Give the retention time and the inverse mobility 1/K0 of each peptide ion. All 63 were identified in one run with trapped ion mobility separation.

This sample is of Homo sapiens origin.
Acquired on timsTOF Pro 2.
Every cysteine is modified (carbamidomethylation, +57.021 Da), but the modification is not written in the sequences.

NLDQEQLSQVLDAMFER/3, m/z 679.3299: 101.4 min, 1/K0 0.960
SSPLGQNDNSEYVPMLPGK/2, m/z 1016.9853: 70.5 min, 1/K0 1.191
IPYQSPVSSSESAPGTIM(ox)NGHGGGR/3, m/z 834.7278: 49.9 min, 1/K0 1.071
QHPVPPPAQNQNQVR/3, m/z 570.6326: 27.0 min, 1/K0 0.822
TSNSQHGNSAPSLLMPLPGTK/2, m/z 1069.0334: 65.1 min, 1/K0 1.243
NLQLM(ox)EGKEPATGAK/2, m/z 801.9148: 35.5 min, 1/K0 1.100
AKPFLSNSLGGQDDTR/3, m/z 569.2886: 47.0 min, 1/K0 0.847
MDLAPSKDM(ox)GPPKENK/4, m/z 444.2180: 31.6 min, 1/K0 0.841
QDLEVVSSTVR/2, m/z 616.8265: 52.6 min, 1/K0 0.945
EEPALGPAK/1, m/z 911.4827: 49.9 min, 1/K0 1.213
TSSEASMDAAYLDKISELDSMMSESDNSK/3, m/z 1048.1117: 89.0 min, 1/K0 1.073
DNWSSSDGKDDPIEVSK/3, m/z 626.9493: 50.2 min, 1/K0 0.871
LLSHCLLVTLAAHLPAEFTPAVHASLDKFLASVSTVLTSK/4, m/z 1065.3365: 105.9 min, 1/K0 1.185
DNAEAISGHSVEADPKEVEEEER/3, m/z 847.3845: 49.1 min, 1/K0 0.988
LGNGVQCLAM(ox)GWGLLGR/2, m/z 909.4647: 91.7 min, 1/K0 1.135
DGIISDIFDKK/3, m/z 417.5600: 73.8 min, 1/K0 0.757
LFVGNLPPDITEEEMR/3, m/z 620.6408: 81.8 min, 1/K0 0.865
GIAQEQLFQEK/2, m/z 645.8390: 56.2 min, 1/K0 0.986
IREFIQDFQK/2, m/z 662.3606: 55.2 min, 1/K0 0.987
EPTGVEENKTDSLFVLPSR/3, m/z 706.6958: 68.7 min, 1/K0 0.977
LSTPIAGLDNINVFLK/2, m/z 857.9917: 96.8 min, 1/K0 1.112
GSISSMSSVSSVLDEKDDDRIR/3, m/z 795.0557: 62.1 min, 1/K0 1.016
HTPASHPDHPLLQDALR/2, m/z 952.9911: 40.3 min, 1/K0 1.162
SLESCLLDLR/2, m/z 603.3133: 77.4 min, 1/K0 0.945
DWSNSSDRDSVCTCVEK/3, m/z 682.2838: 43.9 min, 1/K0 0.885
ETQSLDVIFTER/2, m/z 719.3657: 72.1 min, 1/K0 1.017
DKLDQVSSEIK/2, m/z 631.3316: 44.4 min, 1/K0 0.963
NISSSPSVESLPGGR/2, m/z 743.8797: 51.9 min, 1/K0 1.024
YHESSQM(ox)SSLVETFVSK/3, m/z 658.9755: 59.4 min, 1/K0 0.871
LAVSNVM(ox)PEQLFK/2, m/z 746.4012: 72.9 min, 1/K0 1.028
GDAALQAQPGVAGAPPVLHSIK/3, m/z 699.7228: 63.9 min, 1/K0 1.019
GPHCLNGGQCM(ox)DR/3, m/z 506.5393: 33.3 min, 1/K0 0.787
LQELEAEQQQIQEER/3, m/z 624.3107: 54.6 min, 1/K0 0.899
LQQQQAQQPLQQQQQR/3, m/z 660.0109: 32.1 min, 1/K0 0.916
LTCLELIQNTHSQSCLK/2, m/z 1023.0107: 60.5 min, 1/K0 1.278
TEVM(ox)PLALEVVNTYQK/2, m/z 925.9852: 77.7 min, 1/K0 1.159
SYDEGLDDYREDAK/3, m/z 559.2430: 44.5 min, 1/K0 0.878
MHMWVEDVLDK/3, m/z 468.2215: 74.9 min, 1/K0 0.750
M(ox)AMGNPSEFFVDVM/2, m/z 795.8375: 100.3 min, 1/K0 1.035
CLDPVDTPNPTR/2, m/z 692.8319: 50.4 min, 1/K0 0.989
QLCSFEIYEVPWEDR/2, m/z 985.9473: 88.2 min, 1/K0 1.161
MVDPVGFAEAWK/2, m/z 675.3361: 82.4 min, 1/K0 0.974
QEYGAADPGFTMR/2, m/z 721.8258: 55.7 min, 1/K0 0.998
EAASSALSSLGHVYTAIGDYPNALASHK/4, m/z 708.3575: 83.1 min, 1/K0 0.991
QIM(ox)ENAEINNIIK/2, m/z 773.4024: 61.4 min, 1/K0 1.051
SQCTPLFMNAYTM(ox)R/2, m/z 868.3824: 67.1 min, 1/K0 1.105
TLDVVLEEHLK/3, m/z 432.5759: 62.3 min, 1/K0 0.811
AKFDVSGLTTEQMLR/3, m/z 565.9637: 68.4 min, 1/K0 0.867
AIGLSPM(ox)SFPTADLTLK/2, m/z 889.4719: 85.5 min, 1/K0 1.132
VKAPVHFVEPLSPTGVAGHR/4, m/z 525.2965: 55.6 min, 1/K0 0.925
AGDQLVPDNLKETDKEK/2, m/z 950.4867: 42.0 min, 1/K0 1.160
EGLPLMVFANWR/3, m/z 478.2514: 99.5 min, 1/K0 0.839
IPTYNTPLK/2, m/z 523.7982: 50.9 min, 1/K0 0.891
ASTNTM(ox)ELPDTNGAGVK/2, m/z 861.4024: 42.7 min, 1/K0 1.102
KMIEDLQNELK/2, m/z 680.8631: 56.0 min, 1/K0 1.034
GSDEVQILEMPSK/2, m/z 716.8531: 64.9 min, 1/K0 0.999
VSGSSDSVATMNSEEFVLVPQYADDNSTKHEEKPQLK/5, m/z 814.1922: 68.7 min, 1/K0 1.039
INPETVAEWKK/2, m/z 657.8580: 49.2 min, 1/K0 0.997
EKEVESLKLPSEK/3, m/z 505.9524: 41.3 min, 1/K0 0.871
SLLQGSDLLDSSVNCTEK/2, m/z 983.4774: 73.1 min, 1/K0 1.180
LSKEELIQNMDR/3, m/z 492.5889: 50.8 min, 1/K0 0.778
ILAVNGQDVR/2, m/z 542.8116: 45.1 min, 1/K0 0.918
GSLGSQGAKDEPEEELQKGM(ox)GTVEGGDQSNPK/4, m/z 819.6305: 46.8 min, 1/K0 1.075